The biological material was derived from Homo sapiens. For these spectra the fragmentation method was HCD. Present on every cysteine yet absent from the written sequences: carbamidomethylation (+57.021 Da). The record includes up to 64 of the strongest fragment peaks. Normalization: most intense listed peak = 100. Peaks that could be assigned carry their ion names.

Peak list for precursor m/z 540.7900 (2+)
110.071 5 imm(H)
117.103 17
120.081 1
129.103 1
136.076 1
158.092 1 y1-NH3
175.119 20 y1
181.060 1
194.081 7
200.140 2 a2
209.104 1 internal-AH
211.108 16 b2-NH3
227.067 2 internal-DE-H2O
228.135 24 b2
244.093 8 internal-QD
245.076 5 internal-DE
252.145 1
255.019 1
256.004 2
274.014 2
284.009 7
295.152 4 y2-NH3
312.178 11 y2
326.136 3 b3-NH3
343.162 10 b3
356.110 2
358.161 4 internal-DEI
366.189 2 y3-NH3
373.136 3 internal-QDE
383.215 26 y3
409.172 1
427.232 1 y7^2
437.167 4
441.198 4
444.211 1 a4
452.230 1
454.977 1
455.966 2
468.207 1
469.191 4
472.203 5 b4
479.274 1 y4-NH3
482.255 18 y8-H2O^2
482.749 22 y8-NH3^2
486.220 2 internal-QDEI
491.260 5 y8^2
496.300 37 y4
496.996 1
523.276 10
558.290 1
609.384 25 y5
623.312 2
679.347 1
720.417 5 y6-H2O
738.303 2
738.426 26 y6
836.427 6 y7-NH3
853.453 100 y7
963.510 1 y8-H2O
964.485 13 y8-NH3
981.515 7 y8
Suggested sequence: VQDEILAHR
Chance of being right: 90%
Mods: none
Share of listed intensity explained: 84%
Protein: DNA-directed RNA polymerases I and III subunit RPAC1 (POLR1C, O15160)
Measured neutral mass: 1079.565 Da
Stretches of unproven order: none